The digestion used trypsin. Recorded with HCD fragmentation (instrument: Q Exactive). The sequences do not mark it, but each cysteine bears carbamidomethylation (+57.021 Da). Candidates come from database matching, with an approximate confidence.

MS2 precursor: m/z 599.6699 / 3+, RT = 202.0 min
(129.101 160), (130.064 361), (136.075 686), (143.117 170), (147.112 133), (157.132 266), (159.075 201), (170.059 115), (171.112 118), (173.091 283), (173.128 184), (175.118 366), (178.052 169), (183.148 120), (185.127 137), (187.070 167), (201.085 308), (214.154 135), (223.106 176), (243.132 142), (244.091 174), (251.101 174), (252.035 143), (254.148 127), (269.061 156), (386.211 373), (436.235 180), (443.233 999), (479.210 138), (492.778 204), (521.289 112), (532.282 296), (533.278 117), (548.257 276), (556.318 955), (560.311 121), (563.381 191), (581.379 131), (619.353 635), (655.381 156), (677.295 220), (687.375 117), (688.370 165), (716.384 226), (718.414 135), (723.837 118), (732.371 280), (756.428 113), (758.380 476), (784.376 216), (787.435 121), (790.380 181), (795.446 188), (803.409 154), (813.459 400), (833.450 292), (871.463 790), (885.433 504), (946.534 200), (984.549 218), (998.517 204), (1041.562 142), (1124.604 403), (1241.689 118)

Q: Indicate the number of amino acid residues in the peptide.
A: The peptide is 17 residues long.

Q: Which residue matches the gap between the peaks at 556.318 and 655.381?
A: It works out to 99.063, which fits valine (V) (residue mass 99.068).

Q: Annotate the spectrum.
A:
* 175.118 = y1
* 386.211 = y4
* 443.233 = y5
* 556.318 = y6
* 655.381 = y7
* 756.428 = y8
* 813.459 = y9
* 532.282 = b4
* 758.380 = b6
* 871.463 = b7
* 436.235 = b7++
* 984.549 = b8
* 492.778 = b8++
* 1041.562 = b9
* 521.289 = b9++
* 1241.689 = b11
* 795.446 = y9-H2O
* 1124.604 = b10-H2O
* 143.117 = IG-CO internal
* 159.075 = GT internal
* 171.112 = IG internal
* 243.132 = EL internal

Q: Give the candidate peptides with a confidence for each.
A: FRIDPELIGTVIGPGGR (confidence 99%)